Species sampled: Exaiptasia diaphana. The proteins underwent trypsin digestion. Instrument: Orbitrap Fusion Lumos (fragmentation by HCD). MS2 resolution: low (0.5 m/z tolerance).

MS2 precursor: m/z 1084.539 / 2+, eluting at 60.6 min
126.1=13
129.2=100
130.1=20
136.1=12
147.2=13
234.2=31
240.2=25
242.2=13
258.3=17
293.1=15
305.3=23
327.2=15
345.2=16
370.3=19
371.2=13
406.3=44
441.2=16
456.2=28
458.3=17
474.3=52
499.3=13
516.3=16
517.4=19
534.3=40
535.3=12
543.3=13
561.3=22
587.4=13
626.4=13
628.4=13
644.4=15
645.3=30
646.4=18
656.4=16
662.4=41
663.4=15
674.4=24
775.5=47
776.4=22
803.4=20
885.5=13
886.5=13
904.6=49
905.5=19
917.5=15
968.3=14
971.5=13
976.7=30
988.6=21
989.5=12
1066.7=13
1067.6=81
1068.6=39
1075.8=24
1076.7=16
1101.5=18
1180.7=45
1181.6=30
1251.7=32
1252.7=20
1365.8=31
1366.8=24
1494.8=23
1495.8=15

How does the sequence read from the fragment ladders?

Precursor record: m/z 1084.539 | charge 2+ | neutral mass 2167.063 Da.

y-ion series, C-terminus onward, starting at 19.018 (water plus a proton):
y1 147.2: +128.2 = K/Q
y2 234.2: +87.0 = S
y3 305.3: +71.1 = A
y4 406.3: +101.0 = T
y5 534.3: +128.0 = K/Q
y6 662.4: +128.1 = K/Q
y7 775.5: +113.1 = L/I
y8 904.6: +129.1 = E
y9 1067.6: +163.0 = Y
y10 1180.7: +113.1 = L/I
y11 1251.7: +71.0 = A
y12 1365.8: +114.1 = N
y13 1494.8: +129.0 = E
The gap from the last y ion to the whole peptide (MH+) is 673.3, which corresponds to an unread stretch

b-ion series, N-terminus onward, starting at 1.007 (a proton):
b(n) 345.2: +344.2 = an unread stretch
b(n) 474.3: +129.1 = E
b(n) 561.3: +87.0 = S
b(n) 674.4: +113.1 = L/I
b(n) 803.4: +129.0 = E
b(n) 917.5: +114.1 = N
b(n) 988.6: +71.1 = A
b(n) 1101.5: +112.9 = L/I

Sequence with mass gaps: {344.2}ESLENALYEL(K/Q)(K/Q)TAS(K/Q). Any L could be I.

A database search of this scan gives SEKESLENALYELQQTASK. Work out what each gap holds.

344.2 = SEK (calculated 344.170)
The peptide's calculated mass is 2167.064 Da.

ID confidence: very high
Fragment annotation: 129.2: y1-H2O | 1067.6: y9 | 474.3: b4 | 904.6: y8 | 775.5: y7 | 1180.7: y10 | 406.3: y4 | 662.4: y6 | 534.3: y5 | 1068.6: y9 isotope | 1251.7: y11 | 234.2: y2 | 1365.8: y12 | 1181.6: y10 isotope | 645.3: y6-NH3 | 976.7: y17++ | 456.2: b4-H2O | 674.4: b6 | 1075.8: p-H2O++ | 1366.8: y12 isotope | 1494.8: y13 | 305.3: y3 | 776.4: y7 isotope | 561.3: b5 | 988.6: b9 | 1252.7: y11 isotope | 803.4: b7 | 905.5: y8 isotope | 517.4: y5-NH3 | 1101.5: b10 | 656.4: b6-H2O | 345.2: b3 | 516.3: y5-H2O | 917.5: b8 | 663.4: y6 isotope | 327.2: b3-H2O | 1495.8: y13 isotope | 644.4: y6-H2O | 147.2: y1 | 626.4: y11++ | 971.5: b9-NH3 | 886.5: y8-H2O | 543.3: b5-H2O | 989.5: b9 isotope | 535.3: y5 isotope | 136.1: immonium Y